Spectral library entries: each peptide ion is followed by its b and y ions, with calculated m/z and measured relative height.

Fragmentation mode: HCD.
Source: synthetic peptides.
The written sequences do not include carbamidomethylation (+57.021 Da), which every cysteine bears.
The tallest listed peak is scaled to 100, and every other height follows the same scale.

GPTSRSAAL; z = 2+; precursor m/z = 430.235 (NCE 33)
132.102 | 45 y1
155.081 | 24 b2
203.139 | 19 y2
256.129 | 4 b3
329.169 | 4 b7++
364.688 | 2 b8++
401.725 | 10 y8++
499.262 | 8 b5
517.309 | 6 y5
586.294 | 7 b6
604.341 | 46 y6
657.331 | 28 b7
705.389 | 100 y7
728.369 | 41 b8
802.442 | 1 y8

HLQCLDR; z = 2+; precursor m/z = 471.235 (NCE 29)
175.119 | 79 y1
251.150 | 77 b2
290.146 | 4 y2
403.230 | 4 y3
563.261 | 32 y4
691.319 | 100 y5
767.350 | 15 b6
804.403 | 89 y6

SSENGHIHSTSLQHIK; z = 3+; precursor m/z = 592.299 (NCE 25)
147.113 | 11 y1
175.071 | 26 b2
260.197 | 8 y2
304.114 | 2 b3
397.256 | 3 y3
418.157 | 2 b4
431.694 | 22 b8++
457.259 | 12 y8++
475.210 | 8 b9++
525.314 | 2 y4
525.734 | 6 b10++
569.250 | 3 b11++
582.330 | 10 y10++
612.237 | 6 b6
638.398 | 3 y5
650.860 | 12 y11++
679.370 | 24 y12++
689.821 | 8 b13++
725.430 | 12 y6
736.392 | 69 y13++
758.350 | 15 b14++
800.913 | 100 y14++
814.892 | 11 b15++
826.478 | 11 y7
844.429 | 19 y15++
862.380 | 3 b8
913.510 | 16 y8
1050.569 | 2 y9

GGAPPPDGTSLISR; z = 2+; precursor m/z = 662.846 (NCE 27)
175.119 | 1 y1
186.087 | 1 b3
262.151 | 1 y2
283.140 | 4 b4
375.235 | 1 y3
380.193 | 2 b5
473.254 | 3 y9++
477.246 | 1 b6
488.319 | 1 y4
521.780 | 15 y10++
570.306 | 100 y11++
575.351 | 1 y5
592.273 | 1 b7
605.825 | 2 y12++
634.336 | 1 y13++
649.294 | 1 b8
676.399 | 1 y6
733.420 | 2 y7
750.342 | 1 b9
848.447 | 1 y8
945.500 | 6 y9
950.458 | 1 b11
1042.553 | 12 y10
1063.542 | 1 b12
1139.605 | 2 y11

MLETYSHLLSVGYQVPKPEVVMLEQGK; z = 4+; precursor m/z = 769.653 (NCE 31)
147.113 | 19 y1
204.134 | 24 y2
245.132 | 72 b2
332.193 | 12 y3
374.174 | 16 b3
431.692 | 6 b7++
461.235 | 18 y4
488.234 | 4 b8++
565.300 | 18 y10++
574.320 | 25 y5
629.347 | 7 y11++
666.337 | 4 b12++
677.874 | 57 y12++
705.360 | 34 y6
727.408 | 29 y13++
784.431 | 27 y21+++
791.437 | 7 y14++
804.428 | 17 y7
813.442 | 31 y22+++
872.969 | 7 y15++
901.479 | 100 y24+++
901.479 | 100 y16++
944.493 | 95 y25+++
951.014 | 19 y17++
975.460 | 21 b8
982.188 | 45 y26+++
994.530 | 58 y18++
1051.072 | 41 y19++
1088.544 | 18 b9
1107.614 | 27 y20++
1129.592 | 64 y10
1175.577 | 7 b10
1354.740 | 60 y12

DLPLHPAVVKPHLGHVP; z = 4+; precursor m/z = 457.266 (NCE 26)
116.071 | 59 y1
215.139 | 6 y2
229.118 | 28 b2
378.711 | 5 y7++
409.219 | 3 y4
417.584 | 5 y12+++
463.270 | 25 y13+++
500.965 | 10 y14+++
533.316 | 100 y15+++
541.827 | 3 y10++
625.872 | 44 y12++
694.401 | 8 y13++
750.944 | 5 y14++
756.415 | 6 y7

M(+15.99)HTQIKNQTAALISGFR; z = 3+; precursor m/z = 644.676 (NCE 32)
175.119 | 13 y1
285.102 | 54 b2
379.209 | 11 y3
386.149 | 13 b3
435.219 | 4 b7++
466.241 | 58 y4
499.248 | 3 b8++
514.208 | 22 b4
549.772 | 5 b9++
579.325 | 77 y5
620.809 | 4 b11++
627.292 | 38 b5
653.367 | 13 y12++
677.351 | 4 b12++
692.409 | 64 y6
755.387 | 12 b6
763.446 | 100 y7
824.462 | 22 y15++
834.483 | 87 y8
869.430 | 3 b7
935.531 | 54 y9
1063.589 | 18 y10
1177.632 | 17 y11

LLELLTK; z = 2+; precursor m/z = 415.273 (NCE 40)
147.113 | 49 y1
227.175 | 30 b2
248.160 | 100 y2
356.218 | 42 b3
361.245 | 38 y3
469.302 | 1 b4
474.329 | 16 y4
603.371 | 24 y5
716.455 | 13 y6

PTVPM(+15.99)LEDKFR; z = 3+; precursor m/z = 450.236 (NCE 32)
175.119 | 11 y1
199.108 | 13 b2
283.158 | 2 y4++
298.176 | 5 b3
322.187 | 5 y2
395.229 | 6 b4
404.222 | 3 y6++
450.282 | 16 y3
477.739 | 6 y7++
526.266 | 100 y8++
542.264 | 6 b5
565.309 | 17 y4
575.800 | 11 y9++
626.324 | 5 y10++
655.348 | 1 b6
694.352 | 12 y5
807.436 | 15 y6
954.471 | 3 y7
1051.524 | 7 y8

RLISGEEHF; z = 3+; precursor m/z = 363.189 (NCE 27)
166.086 | 100 y1
303.145 | 31 y2
432.188 | 29 y3
461.741 | 55 b8++
785.415 | 18 b7

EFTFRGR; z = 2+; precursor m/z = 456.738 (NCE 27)
175.119 | 10 y1
232.140 | 16 y2
268.159 | 6 y4++
277.118 | 9 b2
318.682 | 13 y5++
388.242 | 1 y3
392.217 | 100 y6++
535.310 | 4 y4
636.358 | 15 y5
681.336 | 4 b5
738.357 | 9 b6

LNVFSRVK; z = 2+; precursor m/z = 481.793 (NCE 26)
147.113 | 6 y1
228.134 | 99 b2
246.181 | 3 y2
318.695 | 2 y5++
327.203 | 22 b3
359.206 | 2 b6++
368.229 | 19 y6++
402.282 | 3 y3
425.251 | 39 y7++
489.314 | 35 y4
636.383 | 100 y5
717.404 | 5 b6
735.451 | 74 y6
816.473 | 6 b7
849.494 | 23 y7